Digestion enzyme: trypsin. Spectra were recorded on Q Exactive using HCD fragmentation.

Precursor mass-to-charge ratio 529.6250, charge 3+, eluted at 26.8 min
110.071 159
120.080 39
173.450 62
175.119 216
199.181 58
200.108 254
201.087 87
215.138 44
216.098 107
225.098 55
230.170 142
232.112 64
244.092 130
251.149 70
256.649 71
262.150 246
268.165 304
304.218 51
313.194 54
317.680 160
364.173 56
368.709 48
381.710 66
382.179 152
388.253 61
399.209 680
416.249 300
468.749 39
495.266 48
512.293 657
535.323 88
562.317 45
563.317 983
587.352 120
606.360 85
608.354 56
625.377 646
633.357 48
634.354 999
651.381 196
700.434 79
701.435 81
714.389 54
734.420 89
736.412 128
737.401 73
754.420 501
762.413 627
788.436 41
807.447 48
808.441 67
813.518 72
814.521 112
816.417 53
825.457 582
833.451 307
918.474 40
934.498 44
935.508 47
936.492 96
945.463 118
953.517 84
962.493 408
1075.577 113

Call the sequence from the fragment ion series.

Precursor m/z = 529.6250, charge = 3+, neutral mass = 1585.853 Da.

y ladder, read from the C-terminal end, beginning with water plus a proton (19.018):
y1 175.119: +156.101 = R
y2 262.150: +87.031 = S
y3 399.209: +137.059 = H
y4 512.293: +113.084 = L/I
y5 625.377: +113.084 = L/I
y6 754.420: +129.043 = E
y7 825.457: +71.037 = A
y8 953.517: +128.060 = Q
Remaining mass between the last y ion and MH+: 633.34 = an open gap

The b series is read from the N-terminus and starts from a proton (1.007):
b1 416.249: +415.242 = W with the terminal +229.16
b2 563.317: +147.068 = F
b3 634.354: +71.037 = A
b4 762.413: +128.059 = Q
b5 833.451: +71.038 = A
b6 962.493: +129.042 = E
b7 1075.577: +113.084 = L/I

Result: (tmt)-WFAQAELIHSR, 1585.857 Da (calculated). The ladders do not distinguish L from I.

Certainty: 0.99
Fragment assignments: b3 at 634.35, b2 at 563.32, y3 at 399.21, y4 at 512.29, y5 at 625.38, b4 at 762.41, y7 at 825.46, y6 at 754.42, b6 at 962.49, b5 at 833.45, b1 at 416.25, y3(2+) at 200.11, y2 at 262.15, y1 at 175.12, immonium H at 110.07, y3-NH3 at 382.18, cleaved tag at 230.17, y6-H2O at 736.41, b6-NH3 at 945.46, b7 at 1075.58, y8-NH3 at 936.49, a4 at 734.42, a2 at 535.32, int AE at 201.09, a3 at 606.36, y8 at 953.52, y4(2+) at 256.65, int IH at 251.15, a1 at 388.25, y5-NH3 at 608.35, int HS at 225.10, y5(2+) at 313.19, b5-NH3 at 816.42, y6-H2O(2+) at 368.71, y7-H2O at 807.45, y4-NH3 at 495.27, y8-H2O at 935.51, a6 at 934.50, immonium F at 120.08, y8-NH3(2+) at 468.75